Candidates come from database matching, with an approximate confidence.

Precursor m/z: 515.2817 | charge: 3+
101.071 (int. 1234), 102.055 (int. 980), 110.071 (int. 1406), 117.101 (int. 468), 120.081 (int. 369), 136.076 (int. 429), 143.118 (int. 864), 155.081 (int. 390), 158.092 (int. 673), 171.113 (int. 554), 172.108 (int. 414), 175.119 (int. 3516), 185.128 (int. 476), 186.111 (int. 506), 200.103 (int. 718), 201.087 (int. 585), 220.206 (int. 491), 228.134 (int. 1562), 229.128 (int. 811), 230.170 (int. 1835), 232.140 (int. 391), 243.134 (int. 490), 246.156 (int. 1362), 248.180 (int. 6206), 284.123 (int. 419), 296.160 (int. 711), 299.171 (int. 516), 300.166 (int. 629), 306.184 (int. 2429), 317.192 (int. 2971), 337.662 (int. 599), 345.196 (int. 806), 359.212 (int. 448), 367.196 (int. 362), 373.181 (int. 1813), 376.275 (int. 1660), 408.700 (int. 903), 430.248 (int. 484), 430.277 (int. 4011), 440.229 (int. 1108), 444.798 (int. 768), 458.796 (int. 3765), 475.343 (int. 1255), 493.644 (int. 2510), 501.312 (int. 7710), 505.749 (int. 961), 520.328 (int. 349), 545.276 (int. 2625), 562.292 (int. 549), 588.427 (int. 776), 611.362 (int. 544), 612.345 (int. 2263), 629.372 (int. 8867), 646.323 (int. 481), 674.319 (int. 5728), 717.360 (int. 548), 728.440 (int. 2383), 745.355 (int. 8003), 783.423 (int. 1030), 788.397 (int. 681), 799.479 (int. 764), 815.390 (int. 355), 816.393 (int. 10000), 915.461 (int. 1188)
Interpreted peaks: 175.119 = y1, 246.156 = y2, 317.192 = y3, 430.277 = y4, 501.312 = y5, 629.372 = y6, 728.440 = y7, 799.479 = y8, 359.212 = b1, 430.248 = b2, 545.276 = b3, 674.319 = b4, 745.355 = b5, 816.393 = b6, 915.461 = b7, 158.092 = y1-17, 229.128 = y2-17, 300.166 = y3-17, 612.345 = y6-17, 646.323 = a4, 717.360 = a5, 788.397 = a6, 143.118 = AV-28 internal, 171.113 = AV internal, 172.108 = QA-28 internal, 185.128 = AL internal, 200.103 = QA internal, 201.087 = EA internal, 228.134 = VQ internal, 299.171 = AVQ internal, 101.071 = Q immonium, 102.055 = E immonium, 230.170 = whole tag
Top candidate: (tmt)-EADEAAVQALAAR (99%)
Modifications: a TMT 6/10/11-plex tag on the N-terminus; Elemental formula: C62[13C]4H111N18[15N]O23; Monoisotopic mass: 1542.8205 Da; Bonds covered: 12 of 12; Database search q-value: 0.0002; Neutral mass: 1542.823 Da

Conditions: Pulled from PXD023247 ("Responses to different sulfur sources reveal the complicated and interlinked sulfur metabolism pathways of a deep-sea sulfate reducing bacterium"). The origin of the sample is Oceanidesulfovibrio marinus. The digestion used trypsin. Acquisition details: instrument Q Exactive Plus, fragmentation HCD.